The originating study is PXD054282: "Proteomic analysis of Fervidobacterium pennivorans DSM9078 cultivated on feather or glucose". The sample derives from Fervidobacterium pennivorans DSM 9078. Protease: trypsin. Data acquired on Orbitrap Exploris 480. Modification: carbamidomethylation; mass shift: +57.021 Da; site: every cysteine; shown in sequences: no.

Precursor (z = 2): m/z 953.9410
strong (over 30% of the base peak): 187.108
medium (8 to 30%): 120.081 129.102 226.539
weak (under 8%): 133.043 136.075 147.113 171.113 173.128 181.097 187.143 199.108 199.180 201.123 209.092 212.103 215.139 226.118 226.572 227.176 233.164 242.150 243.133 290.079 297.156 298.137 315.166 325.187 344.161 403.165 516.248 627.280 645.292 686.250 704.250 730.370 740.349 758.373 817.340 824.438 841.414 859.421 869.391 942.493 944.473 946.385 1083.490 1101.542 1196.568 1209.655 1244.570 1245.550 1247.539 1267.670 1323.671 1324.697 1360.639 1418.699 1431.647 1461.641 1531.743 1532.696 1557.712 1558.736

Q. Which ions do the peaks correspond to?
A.
187.108 y2 +PA
315.166 y3 +Q
243.133 b2 +EL
516.248 b4 +LC
645.292 b5 +E
758.373 b6 +I
859.421 b7 +T
1247.539 b11
297.156 y3-H2O
298.137 y3-NH3
1244.570 y12-H2O
627.280 b5-H2O
841.414 b7-H2O
215.139 a2
199.180 LL-CO internal
226.118 QP internal
227.176 LL internal
242.150 LQ internal
290.079 CE internal
403.165 LCE internal
133.043 imm. C(cam)

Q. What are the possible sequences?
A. ELLCEITGTDDMTLQPA, confident

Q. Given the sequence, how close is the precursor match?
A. -1.3 ppm, based on a calculated m/z of 953.9423.

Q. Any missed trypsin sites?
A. Zero.